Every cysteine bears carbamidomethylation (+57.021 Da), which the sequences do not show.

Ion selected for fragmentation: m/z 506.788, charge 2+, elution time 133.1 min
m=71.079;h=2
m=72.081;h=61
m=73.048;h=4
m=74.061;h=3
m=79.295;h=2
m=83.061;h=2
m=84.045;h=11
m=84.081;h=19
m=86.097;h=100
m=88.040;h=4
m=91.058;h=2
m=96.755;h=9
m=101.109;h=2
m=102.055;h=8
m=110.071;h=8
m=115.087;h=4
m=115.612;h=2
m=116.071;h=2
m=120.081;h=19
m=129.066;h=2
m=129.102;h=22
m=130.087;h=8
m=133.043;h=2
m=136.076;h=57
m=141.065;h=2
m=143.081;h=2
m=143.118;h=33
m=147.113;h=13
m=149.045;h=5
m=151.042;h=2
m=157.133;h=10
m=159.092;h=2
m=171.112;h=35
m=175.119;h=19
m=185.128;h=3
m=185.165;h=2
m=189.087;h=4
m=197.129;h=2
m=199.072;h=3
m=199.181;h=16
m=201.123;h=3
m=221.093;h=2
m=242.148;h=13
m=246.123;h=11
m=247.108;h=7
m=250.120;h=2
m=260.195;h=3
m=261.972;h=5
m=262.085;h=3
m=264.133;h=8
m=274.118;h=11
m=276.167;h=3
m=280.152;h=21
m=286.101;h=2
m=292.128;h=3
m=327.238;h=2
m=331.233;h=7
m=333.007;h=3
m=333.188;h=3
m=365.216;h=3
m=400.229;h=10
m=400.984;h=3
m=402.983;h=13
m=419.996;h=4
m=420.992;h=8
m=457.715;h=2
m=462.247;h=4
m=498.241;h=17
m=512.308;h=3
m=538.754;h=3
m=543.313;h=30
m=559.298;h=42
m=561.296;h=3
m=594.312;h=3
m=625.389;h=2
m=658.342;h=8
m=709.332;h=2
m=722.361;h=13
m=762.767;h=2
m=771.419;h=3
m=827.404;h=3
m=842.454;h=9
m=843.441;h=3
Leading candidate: VAAIDPDAIK
ID confidence: 99%
Mods: none
Chemical formula: C45H77N11O15
Bonds covered: 7 of 9
From protein: Cytochrome P450 (TRIADDRAFT_53196, B3RNK3)
Neutral mass: 1011.561 Da
Annotated peaks: imm V = 72.08; imm K-NH3 = 84.08; imm L/I = 86.10; imm D = 88.04; imm K = 101.11; y1-H2O = 129.10; y1-NH3 = 130.09; a2 = 143.12; y1 = 147.11; b2 = 171.11; b3 = 242.15; y2 = 260.20; y3 = 331.23; y5 = 543.31; y6 = 658.34; y7 = 771.42; y8 = 842.45

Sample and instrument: The sample material stems from Trichoplax sp. H2. The protease used was trypsin. Measured on Q Exactive (HCD).